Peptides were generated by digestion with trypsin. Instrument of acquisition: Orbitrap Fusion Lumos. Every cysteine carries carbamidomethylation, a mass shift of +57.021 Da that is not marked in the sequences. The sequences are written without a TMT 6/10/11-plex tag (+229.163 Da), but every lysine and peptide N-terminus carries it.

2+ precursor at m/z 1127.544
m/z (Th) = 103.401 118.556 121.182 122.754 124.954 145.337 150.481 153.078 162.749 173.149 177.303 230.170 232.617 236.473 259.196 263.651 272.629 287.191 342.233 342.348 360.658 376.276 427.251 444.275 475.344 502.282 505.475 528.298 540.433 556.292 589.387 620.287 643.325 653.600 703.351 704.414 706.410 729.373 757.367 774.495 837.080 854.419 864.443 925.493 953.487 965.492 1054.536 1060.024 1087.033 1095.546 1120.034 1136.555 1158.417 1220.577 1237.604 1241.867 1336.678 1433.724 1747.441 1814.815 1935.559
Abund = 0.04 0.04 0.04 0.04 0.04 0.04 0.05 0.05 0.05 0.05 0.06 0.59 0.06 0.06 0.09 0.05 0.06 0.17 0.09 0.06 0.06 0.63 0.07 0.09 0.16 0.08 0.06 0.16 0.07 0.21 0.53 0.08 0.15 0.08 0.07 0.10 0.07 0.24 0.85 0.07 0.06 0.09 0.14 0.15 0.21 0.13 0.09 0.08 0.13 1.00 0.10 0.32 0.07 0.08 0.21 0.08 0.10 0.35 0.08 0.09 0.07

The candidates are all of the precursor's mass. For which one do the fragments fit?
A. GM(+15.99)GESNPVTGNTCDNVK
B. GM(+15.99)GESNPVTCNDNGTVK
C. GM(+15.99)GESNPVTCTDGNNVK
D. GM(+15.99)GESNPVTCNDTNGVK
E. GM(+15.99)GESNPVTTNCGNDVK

A fits best.

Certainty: very high, 99%
Peak identities: 376.276 [y1], 475.344 [y2], 589.387 [y3], 704.414 [y4], 864.443 [y5], 965.492 [y6], 1136.555 [y8], 1237.604 [y9], 1336.678 [y10], 1433.724 [y11], 287.191 [b1], 620.287 [b4], 1220.577 [y9-NH3], 427.251 [b3-CH4SO], 556.292 [b4-CH4SO], 643.325 [b5-CH4SO], 757.367 [b6-CH4SO], 854.419 [b7-CH4SO], 953.487 [b8-CH4SO], 1054.536 [b9-CH4SO], 1814.815 [b16-CH4SO], 259.196 [a1], 1095.546 [parent-CH4SO 2+], 230.170 [whole tag]